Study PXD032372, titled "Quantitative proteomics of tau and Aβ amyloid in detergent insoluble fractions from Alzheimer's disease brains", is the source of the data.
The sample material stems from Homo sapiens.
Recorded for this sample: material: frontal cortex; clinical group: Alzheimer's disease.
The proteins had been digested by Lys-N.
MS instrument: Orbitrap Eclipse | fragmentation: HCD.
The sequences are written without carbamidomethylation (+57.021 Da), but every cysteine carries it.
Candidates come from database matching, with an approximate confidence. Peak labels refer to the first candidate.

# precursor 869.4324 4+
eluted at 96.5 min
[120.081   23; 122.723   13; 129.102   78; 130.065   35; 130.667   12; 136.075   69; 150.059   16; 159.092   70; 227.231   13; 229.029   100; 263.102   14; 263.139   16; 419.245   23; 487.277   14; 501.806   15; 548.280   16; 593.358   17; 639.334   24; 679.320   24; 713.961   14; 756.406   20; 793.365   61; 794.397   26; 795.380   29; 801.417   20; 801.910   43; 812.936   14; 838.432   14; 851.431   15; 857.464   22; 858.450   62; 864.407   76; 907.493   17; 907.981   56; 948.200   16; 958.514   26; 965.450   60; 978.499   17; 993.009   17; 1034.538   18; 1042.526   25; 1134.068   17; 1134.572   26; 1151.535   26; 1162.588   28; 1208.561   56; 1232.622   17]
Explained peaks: 150.059 y1, 263.139 y2, 419.245 y3, 548.280 y4, 679.320 y5, 793.365 y6, 864.407 y7, 965.450 y8, 1151.535 y9, 1208.561 y10, 593.358 b11++, 801.910 b14++, 858.450 b15++, 907.981 b16++, 958.514 b17++, 639.334 b17+++, 1134.068 b20++, 1162.588 b21++, 993.009 b18-H2O++, 136.075 imm. Y, 159.092 imm. W, 1134.572 b20++ isotope
Best hit: KVTISNRLVSSPCCIVTSTYGWTANMERIM
Reliability: 0.99
Molecular formula: C148H244N42O46S4 | Calculated mass: 3473.6928 Da | Precursor error: +2.2 ppm | Bonds covered: 15 of 29 | Source protein: Heat shock protein HSP 90-beta (HSP90AB1, P08238) | Position in protein: 577-606 | Organism: Homo sapiens | Residues the ladder does not order: K1-S11, P12-C14, S18-Y20